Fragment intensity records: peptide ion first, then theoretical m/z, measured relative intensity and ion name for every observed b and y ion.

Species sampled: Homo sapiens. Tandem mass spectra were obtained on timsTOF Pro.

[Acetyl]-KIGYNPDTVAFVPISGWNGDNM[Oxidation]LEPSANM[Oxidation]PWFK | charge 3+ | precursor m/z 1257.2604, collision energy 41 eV
504.282 -> 36 <b4>
547.260 -> 54 <y9++>
577.313 -> 100 <y4>
618.325 -> 35 <b5>
674.351 -> 49 <b12++>
724.349 -> 57 <y5>
779.419 -> 37 <b14++>
798.863 -> 8 <y13++>
822.935 -> 34 <b15++>
830.404 -> 35 <b7>
838.392 -> 19 <y6>
909.429 -> 24 <y7>
931.452 -> 18 <b8>
941.909 -> 47 <y16++>
1030.520 -> 39 <b9>
1063.459 -> 16 <y18++>
1093.514 -> 51 <y9>
1101.557 -> 40 <b10>
1106.975 -> 19 <y19++>
1212.043 -> 41 <y21++>
1218.070 -> 16 <b22++>
1222.556 -> 36 <y10>
1248.626 -> 39 <b11>
1261.578 -> 7 <y22++>
1274.612 -> 16 <b23++>
1339.134 -> 34 <b24++>
1347.694 -> 26 <b12>
1370.630 -> 39 <y24++>
1387.660 -> 18 <b25++>
1576.728 -> 49 <y28++>
1644.863 -> 30 <b15>

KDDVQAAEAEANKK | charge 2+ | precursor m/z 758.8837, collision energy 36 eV
389.251 -> 16 <y3>
586.283 -> 70 <b5>
657.320 -> 64 <b6>
660.367 -> 41 <y6>
728.357 -> 77 <b7>
857.400 -> 71 <b8>
860.447 -> 100 <y8>
928.437 -> 70 <b9>
931.484 -> 79 <y9>
1128.517 -> 16 <b11>

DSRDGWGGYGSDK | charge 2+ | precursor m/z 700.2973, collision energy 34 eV
349.172 -> 49 <y3>
406.193 -> 11 <y4>
626.278 -> 100 <y6>
683.299 -> 81 <y7>
1138.455 -> 26 <b11>
1197.528 -> 81 <y11>

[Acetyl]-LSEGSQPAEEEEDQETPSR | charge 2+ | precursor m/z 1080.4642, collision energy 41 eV
243.134 -> 43 <b2>
359.204 -> 100 <y3>
372.177 -> 37 <b3>
429.198 -> 50 <b4>
460.251 -> 80 <y4>
516.230 -> 31 <b5>
589.294 -> 20 <y5>
644.289 -> 45 <b6>
717.353 -> 22 <y6>
741.341 -> 62 <b7>
812.378 -> 7 <b8>
832.380 -> 36 <y7>
941.421 -> 42 <b9>
961.422 -> 36 <y8>
1070.464 -> 27 <b10>
1090.465 -> 9 <y9>
1199.506 -> 36 <b11>
1219.507 -> 14 <y10>
1348.550 -> 8 <y11>
1419.587 -> 31 <y12>
1516.640 -> 18 <y13>

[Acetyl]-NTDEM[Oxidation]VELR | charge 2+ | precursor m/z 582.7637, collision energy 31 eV
288.203 -> 53 <y2>
417.246 -> 58 <y3>
502.178 -> 21 <b4>
516.314 -> 53 <y4>
649.213 -> 56 <b5>
663.349 -> 41 <y5>
748.282 -> 23 <b6>
792.392 -> 23 <y6>
907.419 -> 100 <y7>
1008.467 -> 53 <y8>

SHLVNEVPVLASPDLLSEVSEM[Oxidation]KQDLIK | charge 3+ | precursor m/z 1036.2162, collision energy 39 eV
338.182 -> 36 <b3>
373.281 -> 48 <y3>
437.251 -> 33 <b4>
551.294 -> 48 <b5>
616.366 -> 45 <y5>
623.843 -> 46 <b12++>
680.336 -> 40 <b6>
711.861 -> 52 <y12++>
779.405 -> 38 <b7>
974.501 -> 15 <y17++>
1107.571 -> 100 <y9>
1164.622 -> 32 <y21++>
1206.640 -> 31 <y10>
1335.699 -> 8 <y24++>
1385.233 -> 37 <y25++>
1480.768 -> 51 <b27++>

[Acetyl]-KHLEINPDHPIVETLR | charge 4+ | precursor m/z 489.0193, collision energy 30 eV
275.653 -> 20 <b4++>
288.203 -> 26 <y2>
308.172 -> 35 <b2>
389.251 -> 36 <y3>
414.253 -> 38 <y7++>
421.256 -> 22 <b3>
482.782 -> 36 <y8++>
518.293 -> 42 <y4>
540.296 -> 11 <y9++>
550.298 -> 26 <b4>
563.786 -> 5 <b9++>
588.822 -> 34 <y10++>
617.362 -> 33 <y5>
645.844 -> 31 <y11++>
663.382 -> 18 <b5>
730.446 -> 47 <y6>
777.425 -> 19 <b6>
827.499 -> 100 <y7>
833.433 -> 10 <b14++>
874.478 -> 11 <b7>
964.557 -> 17 <y8>
989.505 -> 9 <b8>
1079.584 -> 15 <y9>
1176.637 -> 27 <y10>

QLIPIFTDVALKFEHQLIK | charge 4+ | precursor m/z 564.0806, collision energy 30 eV
242.150 -> 85 <b2>
355.234 -> 100 <b3>
373.281 -> 31 <y3>
452.287 -> 25 <b4>
501.340 -> 68 <y4>
521.806 -> 11 <y8++>
565.371 -> 72 <b5>
578.348 -> 55 <y9++>
613.866 -> 58 <y10++>
638.398 -> 35 <y5>
663.401 -> 79 <y11++>
712.439 -> 75 <b6>
720.914 -> 69 <y12++>
767.441 -> 32 <y6>
771.438 -> 100 <y13++>
844.972 -> 95 <y14++>
914.509 -> 54 <y7>
950.041 -> 11 <y16++>
1042.604 -> 77 <y8>
1155.688 -> 47 <y9>
1226.726 -> 16 <y10>

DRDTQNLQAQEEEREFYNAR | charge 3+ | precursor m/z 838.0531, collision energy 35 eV
387.162 -> 81 <b3>
478.241 -> 84 <y7++>
650.300 -> 70 <b11++>
730.311 -> 60 <b6>
771.353 -> 100 <y12++>
799.373 -> 44 <y6>
843.396 -> 43 <b7>
921.914 -> 45 <b15++>
1121.012 -> 27 <y18++>

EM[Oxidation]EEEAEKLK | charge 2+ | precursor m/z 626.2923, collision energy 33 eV
260.197 -> 62 <y2>
277.085 -> 77 <b2>
388.292 -> 55 <y3>
406.128 -> 58 <b3>
517.334 -> 73 <y4>
535.170 -> 47 <b4>
588.372 -> 38 <y5>
717.414 -> 100 <y6>
735.250 -> 36 <b6>
846.457 -> 53 <y7>
975.499 -> 41 <y8>

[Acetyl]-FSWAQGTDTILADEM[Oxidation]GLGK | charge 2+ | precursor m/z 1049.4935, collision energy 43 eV
204.134 -> 32 <y2>
277.118 -> 22 <b2>
317.218 -> 61 <y3>
374.240 -> 53 <y4>
463.198 -> 31 <b3>
521.275 -> 29 <y5>
534.235 -> 100 <b4>
650.318 -> 49 <y6>
662.293 -> 49 <b5>
719.315 -> 33 <b6>
765.345 -> 75 <y7>
820.362 -> 9 <b7>
836.382 -> 55 <y8>
935.389 -> 15 <b8>
949.466 -> 32 <y9>
1036.437 -> 27 <b9>
1062.550 -> 40 <y10>
1149.521 -> 24 <b10>
1163.598 -> 25 <y11>
1262.605 -> 37 <b11>
1278.625 -> 17 <y12>
1379.672 -> 23 <y13>
1436.694 -> 24 <y14>
1564.752 -> 17 <y15>

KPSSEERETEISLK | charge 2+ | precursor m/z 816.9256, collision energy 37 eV
460.313 -> 98 <y4>
1173.538 -> 17 <b10>
1233.632 -> 60 <y10>
1286.622 -> 100 <b11>
1373.654 -> 17 <b12>
1504.749 -> 84 <y13>

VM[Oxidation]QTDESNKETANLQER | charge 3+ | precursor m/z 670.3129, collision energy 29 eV
304.162 -> 49 <y2>
375.170 -> 26 <b3>
432.220 -> 80 <y3>
545.304 -> 30 <y4>
591.244 -> 43 <b5>
640.277 -> 78 <b11++>
659.347 -> 51 <y5>
709.847 -> 56 <y12++>
730.384 -> 27 <y6>
732.817 -> 49 <b13++>
767.361 -> 85 <y13++>
817.884 -> 100 <y14++>
831.432 -> 24 <y7>
881.914 -> 86 <y15++>
955.431 -> 48 <y16++>
960.474 -> 29 <y8>

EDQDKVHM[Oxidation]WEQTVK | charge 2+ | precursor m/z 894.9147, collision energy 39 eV
347.229 -> 96 <y3>
475.287 -> 38 <y4>
488.162 -> 81 <b4>
604.330 -> 38 <y5>
616.257 -> 53 <b5>
715.326 -> 75 <b6>
790.409 -> 16 <y6>
852.385 -> 41 <b7>
937.445 -> 51 <y7>
999.420 -> 100 <b8>
1074.504 -> 78 <y8>
1314.542 -> 60 <b10>
1442.600 -> 51 <b11>